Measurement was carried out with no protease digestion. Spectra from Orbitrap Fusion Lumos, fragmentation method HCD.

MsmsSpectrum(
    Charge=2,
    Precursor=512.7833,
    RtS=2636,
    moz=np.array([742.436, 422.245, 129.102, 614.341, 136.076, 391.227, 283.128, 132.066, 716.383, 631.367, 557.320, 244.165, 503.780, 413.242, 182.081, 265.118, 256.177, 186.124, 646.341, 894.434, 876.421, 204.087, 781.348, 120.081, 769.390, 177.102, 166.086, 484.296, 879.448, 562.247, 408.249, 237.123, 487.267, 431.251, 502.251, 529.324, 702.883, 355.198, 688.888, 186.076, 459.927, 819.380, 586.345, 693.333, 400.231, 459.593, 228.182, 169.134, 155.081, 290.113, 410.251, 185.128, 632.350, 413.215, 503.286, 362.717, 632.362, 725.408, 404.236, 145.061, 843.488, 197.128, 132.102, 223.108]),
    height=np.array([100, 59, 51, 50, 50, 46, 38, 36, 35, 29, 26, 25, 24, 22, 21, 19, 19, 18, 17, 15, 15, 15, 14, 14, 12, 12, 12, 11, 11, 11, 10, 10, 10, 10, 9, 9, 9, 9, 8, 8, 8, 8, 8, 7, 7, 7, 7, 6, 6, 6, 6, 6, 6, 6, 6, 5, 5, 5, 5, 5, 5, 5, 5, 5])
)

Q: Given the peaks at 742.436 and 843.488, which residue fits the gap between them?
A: The step is 101.052; threonine (T) has residue mass 101.048 and matches it.

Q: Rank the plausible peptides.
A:
#1 RVPGFGKTY: 99%

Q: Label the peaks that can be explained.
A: F immonium (120.081), Y immonium (136.076), internal PG (155.081), internal VP-CO (169.134), y1 (182.081), internal GK (186.124), internal VP (197.128), a2 (228.182), b2 (256.177), y2-H2O (265.118), y2 (283.128), b7-H2O 2+ (362.717), b4 (410.251), b8-H2O 2+ (413.242), b8 2+ (422.245), internal PGFGK (487.267), precursor-H2O 2+ (503.780), a5 (529.324), b5 (557.320), a6 (586.345), b6 (614.341), b7-NH3 (725.408), b7 (742.436), y7 (769.390), b8 (843.488)

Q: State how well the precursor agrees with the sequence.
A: The mass error is +1.8 ppm, as the calculated m/z is 512.7824.

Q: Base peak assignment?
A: You are looking at b7 at m/z 742.436, which corresponds to the first 7 residues (RVPGFGK), charge 1+.

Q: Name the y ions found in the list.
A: y1, y2 and y7.